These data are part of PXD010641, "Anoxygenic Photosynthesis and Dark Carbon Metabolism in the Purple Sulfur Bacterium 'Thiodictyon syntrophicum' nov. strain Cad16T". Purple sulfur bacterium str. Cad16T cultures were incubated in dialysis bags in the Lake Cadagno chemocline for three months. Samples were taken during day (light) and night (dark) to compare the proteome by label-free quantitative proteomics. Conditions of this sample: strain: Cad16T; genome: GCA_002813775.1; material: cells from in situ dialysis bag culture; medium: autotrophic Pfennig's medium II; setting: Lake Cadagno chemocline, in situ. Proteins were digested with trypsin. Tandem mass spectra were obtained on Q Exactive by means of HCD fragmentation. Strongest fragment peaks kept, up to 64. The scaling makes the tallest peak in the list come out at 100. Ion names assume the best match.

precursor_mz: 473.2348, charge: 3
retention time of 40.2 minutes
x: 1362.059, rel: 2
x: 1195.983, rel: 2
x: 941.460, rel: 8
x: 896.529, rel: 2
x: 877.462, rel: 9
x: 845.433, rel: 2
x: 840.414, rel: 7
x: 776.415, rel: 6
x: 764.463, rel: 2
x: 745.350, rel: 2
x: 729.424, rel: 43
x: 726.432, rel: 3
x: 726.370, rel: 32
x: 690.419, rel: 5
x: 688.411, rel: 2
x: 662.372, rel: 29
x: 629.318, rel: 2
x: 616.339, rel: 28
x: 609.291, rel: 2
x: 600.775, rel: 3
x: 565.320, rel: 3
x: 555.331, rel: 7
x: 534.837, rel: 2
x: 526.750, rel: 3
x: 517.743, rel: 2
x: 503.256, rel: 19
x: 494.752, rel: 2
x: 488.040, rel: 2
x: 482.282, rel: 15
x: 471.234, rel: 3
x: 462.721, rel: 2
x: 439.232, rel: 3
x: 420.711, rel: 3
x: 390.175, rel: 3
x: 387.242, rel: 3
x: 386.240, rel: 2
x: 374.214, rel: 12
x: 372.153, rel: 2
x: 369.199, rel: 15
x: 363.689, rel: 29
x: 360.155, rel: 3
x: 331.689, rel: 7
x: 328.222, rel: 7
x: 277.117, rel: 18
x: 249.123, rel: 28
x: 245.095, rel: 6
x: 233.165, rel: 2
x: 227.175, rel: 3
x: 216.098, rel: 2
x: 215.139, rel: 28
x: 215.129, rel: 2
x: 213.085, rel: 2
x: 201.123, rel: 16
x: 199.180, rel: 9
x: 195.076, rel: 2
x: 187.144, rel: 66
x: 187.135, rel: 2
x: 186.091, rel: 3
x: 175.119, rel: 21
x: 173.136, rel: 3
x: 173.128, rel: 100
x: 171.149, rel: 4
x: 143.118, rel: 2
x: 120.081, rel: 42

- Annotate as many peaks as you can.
  Imm-F	120.081
a2	173.128
y1	175.119
b2	201.123
TN internal	216.098
PM(+15.99) internal	245.095
FE-CO internal	249.123
FE internal	277.117
y6-CH4SO^2	331.689
y6^2	363.689
y3	369.199
y7^2	420.711
y8-CH4SO^2	439.232
y8-NH3^2	462.721
y8^2	471.234
y4	482.282
y9-H2O^2	526.750
y5-CH4SO	565.320
y10-NH3^2	600.775
y10^2	609.291
y5	629.318
y6-CH4SO	662.372
y6	726.370
y7-CH4SO	776.415
y7	840.414
y8-CH4SO	877.462
y8	941.460

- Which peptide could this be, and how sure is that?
  SLFETNPM(+15.99)LGHR
Match confidence: near certain, 99%
Also possible: -

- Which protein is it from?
  Pyruvate, phosphate dikinase (THSYN_04510, A0A2K8U4G1), residues 703 to 714.

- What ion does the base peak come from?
  m/z 173.128 is labelled a2, which refers to the first 2 residues (SL), charge 1+, minus CO.

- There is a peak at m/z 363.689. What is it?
  The ion observed at m/z 363.689 is y6^2. It represents the last 6 residues (PMLGHR), charge 2+.